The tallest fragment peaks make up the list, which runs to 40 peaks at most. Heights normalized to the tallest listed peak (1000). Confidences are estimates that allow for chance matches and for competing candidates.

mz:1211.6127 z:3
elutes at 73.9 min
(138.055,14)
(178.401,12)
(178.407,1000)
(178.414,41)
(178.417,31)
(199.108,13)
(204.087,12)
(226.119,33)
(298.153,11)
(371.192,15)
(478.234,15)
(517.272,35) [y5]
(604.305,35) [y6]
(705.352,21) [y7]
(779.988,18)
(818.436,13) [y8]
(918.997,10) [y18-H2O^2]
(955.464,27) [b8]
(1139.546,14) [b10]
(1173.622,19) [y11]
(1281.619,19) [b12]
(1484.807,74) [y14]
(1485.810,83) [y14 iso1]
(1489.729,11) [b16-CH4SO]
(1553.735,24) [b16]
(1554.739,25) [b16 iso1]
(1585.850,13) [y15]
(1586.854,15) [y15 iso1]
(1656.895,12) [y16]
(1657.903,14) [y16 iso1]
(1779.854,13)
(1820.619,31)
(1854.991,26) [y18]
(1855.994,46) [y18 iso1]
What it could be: {"[TMTpro]-FGAM[Oxidation]GGGGPSAAGGGTPQPTATPTLNQLLTSPSSAR": "probable"}
Chemical formula: C148[13C]7H251N43[15N]2O53S
Theoretical neutral mass: 3631.8225 Da
Precursor mass error: -1.7 ppm
Share of listed intensity explained: 30%
Bonds covered: 13 of 35
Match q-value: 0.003
Protein: AT-rich interactive domain-containing protein 1A (ARID1A, O14497)
Species: Homo sapiens

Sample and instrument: The sample was obtained from Homo sapiens. Recorded for this sample: strain: HCT116; material: cell lysate; extract: soluble fraction after 48-58 °C heat gradient; multiplexed treatments: water control, O-acetyl-ADP-ribose, ADP-ribose, nicotinamide, NAD, AMP (1 mM each). Protease for the digest: trypsin. MS2 spectra: HCD, acquired on Orbitrap Fusion Lumos.